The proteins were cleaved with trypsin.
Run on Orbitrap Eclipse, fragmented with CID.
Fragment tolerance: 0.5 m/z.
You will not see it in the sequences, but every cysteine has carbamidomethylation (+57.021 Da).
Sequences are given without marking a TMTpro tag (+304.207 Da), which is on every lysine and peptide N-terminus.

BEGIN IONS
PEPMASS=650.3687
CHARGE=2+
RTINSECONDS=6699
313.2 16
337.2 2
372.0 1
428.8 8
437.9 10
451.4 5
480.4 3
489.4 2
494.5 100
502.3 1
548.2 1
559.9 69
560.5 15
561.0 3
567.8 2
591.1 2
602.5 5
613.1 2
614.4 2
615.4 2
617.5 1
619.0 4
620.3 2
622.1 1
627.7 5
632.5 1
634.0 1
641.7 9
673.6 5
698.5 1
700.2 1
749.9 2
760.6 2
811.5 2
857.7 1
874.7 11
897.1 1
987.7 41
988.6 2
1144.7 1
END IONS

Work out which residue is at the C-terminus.
Y = tyrosine.

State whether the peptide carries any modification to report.
Nope.

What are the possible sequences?
AIIASNIMY (99%)

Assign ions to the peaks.
b7+ (987.7) | y2+ (313.2) | b6+ (874.7) | prec-H2O++ (641.7) | b3+ (602.5) | b4+ (673.6) | b7+ 13C (988.6) | b5+ (760.6)